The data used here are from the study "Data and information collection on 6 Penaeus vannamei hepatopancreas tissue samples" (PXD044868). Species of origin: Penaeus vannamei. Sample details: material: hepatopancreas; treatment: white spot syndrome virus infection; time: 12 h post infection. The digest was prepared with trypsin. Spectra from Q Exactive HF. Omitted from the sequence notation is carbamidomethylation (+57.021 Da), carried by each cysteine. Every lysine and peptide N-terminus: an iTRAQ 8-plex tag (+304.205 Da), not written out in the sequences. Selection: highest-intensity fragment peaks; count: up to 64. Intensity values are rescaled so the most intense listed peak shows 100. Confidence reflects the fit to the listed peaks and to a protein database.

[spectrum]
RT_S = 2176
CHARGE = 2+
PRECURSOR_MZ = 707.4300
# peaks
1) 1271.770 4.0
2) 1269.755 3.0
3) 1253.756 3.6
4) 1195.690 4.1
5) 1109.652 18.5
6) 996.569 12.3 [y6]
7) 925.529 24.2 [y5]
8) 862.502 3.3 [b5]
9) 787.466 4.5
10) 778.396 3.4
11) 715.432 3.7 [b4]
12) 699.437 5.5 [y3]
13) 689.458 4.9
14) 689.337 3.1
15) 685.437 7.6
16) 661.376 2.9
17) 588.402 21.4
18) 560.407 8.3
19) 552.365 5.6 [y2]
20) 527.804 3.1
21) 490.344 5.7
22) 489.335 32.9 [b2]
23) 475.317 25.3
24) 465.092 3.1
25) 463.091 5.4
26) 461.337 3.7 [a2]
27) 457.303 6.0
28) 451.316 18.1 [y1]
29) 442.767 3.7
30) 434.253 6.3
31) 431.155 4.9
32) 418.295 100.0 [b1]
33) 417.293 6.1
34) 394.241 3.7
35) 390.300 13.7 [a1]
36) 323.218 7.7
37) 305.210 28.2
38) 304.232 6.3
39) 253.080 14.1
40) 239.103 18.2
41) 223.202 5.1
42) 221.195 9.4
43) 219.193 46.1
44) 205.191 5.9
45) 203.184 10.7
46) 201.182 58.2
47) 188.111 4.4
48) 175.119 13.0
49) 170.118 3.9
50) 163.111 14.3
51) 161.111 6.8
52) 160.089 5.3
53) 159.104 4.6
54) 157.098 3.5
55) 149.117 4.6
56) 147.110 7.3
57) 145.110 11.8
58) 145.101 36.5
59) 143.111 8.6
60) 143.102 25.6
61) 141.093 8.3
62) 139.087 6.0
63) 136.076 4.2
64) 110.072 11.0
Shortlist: {"LAPEFTK": "95%"}
Mods: only the fixed ones
Explained intensity: 29%
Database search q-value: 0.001